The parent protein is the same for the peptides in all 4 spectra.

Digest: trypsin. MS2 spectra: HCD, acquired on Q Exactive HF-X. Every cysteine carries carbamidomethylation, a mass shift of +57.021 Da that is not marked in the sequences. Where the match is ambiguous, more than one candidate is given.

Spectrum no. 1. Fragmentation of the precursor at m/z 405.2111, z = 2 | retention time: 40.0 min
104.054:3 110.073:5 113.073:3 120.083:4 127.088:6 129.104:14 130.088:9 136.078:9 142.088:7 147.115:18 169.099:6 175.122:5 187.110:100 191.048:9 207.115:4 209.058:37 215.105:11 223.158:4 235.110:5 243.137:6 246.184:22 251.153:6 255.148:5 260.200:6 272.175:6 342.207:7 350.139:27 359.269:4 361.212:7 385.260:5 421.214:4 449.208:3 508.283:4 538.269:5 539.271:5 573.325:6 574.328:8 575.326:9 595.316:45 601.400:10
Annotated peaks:
120.083 → Imm-F
129.104 → y1-18
130.088 → y1-17
147.115 → y1
187.110 → a2
207.115 → internal SF-28
215.105 → b2
235.110 → internal SF
246.184 → y2
350.139 → internal SFD
361.212 → y3
421.214 → a4
449.208 → b4
508.283 → y4
595.316 → y5
Plausible peptides:
  DVSFDVK - 0.99

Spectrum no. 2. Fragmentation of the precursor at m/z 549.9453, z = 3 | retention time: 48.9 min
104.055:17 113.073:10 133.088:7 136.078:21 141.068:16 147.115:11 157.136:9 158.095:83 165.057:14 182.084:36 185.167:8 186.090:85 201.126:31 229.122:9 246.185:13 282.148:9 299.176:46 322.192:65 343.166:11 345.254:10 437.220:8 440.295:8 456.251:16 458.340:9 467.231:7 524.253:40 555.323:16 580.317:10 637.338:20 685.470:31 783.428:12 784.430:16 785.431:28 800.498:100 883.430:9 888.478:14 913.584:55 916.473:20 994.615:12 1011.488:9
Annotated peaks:
158.095 → y1-17
201.126 → a2
229.122 → b2
322.192 → y2
437.220 → y3
467.231 → b4
524.253 → y4
580.317 → b5
637.338 → y5
883.430 → b8
1011.488 → b9
Plausible peptides:
  DITHLTSDQLSDFR - 0.99
Likely interfering peptide: NAIDGGILVVK, 2+, precursor 549.84. Ions: y1 147.115, b2 186.090, y2 246.185, b3 299.176, y3 345.254, y4 458.340, y7 685.470, y8 800.498, y9 913.584

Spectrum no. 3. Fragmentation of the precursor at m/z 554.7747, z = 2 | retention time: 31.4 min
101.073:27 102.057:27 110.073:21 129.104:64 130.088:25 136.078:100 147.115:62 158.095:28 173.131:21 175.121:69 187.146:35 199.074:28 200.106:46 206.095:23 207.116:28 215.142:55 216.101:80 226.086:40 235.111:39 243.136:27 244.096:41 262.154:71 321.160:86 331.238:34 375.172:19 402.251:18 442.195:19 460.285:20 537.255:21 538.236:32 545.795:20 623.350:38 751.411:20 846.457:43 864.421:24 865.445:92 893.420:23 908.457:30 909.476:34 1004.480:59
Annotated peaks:
101.073 → Imm-Q
102.057 → Imm-E
129.104 → y1-18
130.088 → y1-17
136.078 → Imm-Y
147.115 → y1
216.101 → a2
226.086 → b2-18
244.096 → b2
331.238 → y3
460.285 → y4
623.350 → y5
751.411 → y6
865.445 → y7
Plausible peptides:
  NENQYEALK - 0.99

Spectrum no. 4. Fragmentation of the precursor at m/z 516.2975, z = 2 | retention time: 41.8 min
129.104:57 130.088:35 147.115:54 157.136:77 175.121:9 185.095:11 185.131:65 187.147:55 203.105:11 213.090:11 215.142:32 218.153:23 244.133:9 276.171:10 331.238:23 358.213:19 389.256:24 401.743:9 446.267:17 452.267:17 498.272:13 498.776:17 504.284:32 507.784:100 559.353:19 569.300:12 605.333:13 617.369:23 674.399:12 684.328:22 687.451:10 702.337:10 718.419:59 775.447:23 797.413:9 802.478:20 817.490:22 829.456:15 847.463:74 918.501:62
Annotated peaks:
157.136 → a2
175.121 → y1
185.131 → b2
187.147 → internal TL-28
215.142 → internal TL
244.133 → y4-17^2
276.171 → y2
389.256 → y3
504.284 → y4
507.784 → precursor-17^2
617.369 → y5
718.419 → y6
829.456 → y7-18
847.463 → y7
918.501 → y8
Plausible peptides:
  IAETLDITR - 0.99

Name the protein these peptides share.
ABC transporter ATP-binding protein (CKN69_11400, A0A2R8A104, Carnobacterium divergens).

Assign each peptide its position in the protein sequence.
NENQYEALK (19-27), DVSFDVK (28-34), DITHLTSDQLSDFR (73-86), IAETLDITR (130-138).

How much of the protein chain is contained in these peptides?
39/252 residues (15%).